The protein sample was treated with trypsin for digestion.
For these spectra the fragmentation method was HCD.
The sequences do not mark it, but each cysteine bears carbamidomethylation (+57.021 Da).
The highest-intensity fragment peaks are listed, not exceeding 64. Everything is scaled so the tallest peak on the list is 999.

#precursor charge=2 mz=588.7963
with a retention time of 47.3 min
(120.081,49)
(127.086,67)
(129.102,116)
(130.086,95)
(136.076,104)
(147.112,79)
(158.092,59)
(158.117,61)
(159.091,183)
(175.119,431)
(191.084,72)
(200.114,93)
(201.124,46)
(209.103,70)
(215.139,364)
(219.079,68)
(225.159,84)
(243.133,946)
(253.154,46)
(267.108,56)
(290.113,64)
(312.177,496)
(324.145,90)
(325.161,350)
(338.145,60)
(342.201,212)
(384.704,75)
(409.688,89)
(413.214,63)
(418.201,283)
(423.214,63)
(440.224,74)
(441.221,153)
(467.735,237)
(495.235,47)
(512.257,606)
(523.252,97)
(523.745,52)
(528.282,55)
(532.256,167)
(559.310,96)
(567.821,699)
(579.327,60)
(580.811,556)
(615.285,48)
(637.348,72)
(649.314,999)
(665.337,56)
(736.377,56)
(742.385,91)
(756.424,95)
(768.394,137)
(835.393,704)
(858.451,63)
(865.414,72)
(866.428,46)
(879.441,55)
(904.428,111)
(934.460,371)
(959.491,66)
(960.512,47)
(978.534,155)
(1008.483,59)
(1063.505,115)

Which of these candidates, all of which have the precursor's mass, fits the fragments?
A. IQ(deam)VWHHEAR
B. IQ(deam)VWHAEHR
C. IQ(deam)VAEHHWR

B (IQ(deam)VWHAEHR). Matches (b and y ions) = 14 for A, 18 for B and 9 for C.

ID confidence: near certain, 99%
Interpreted peaks: 175.119 (y1), 312.177 (y2), 441.221 (y3), 512.257 (y4), 649.314 (y5), 325.161 (y5++), 835.393 (y6), 418.201 (y6++), 934.460 (y7), 467.735 (y7++), 1063.505 (y8), 532.256 (y8++), 243.133 (b2), 342.201 (b3), 528.282 (b4), 665.337 (b5), 736.377 (b6), 865.414 (b7), 158.092 (y1-NH3), 423.214 (y3-H2O), 495.235 (y4-NH3), 409.688 (y6-NH3++), 523.252 (y8-H2O++), 523.745 (y8-NH3++), 215.139 (a2), 637.348 (a5), 209.103 (int(HA)), 267.108 (int(EH)), 324.145 (int(WH)), 338.145 (int(HAE)), 159.091 (immonium W)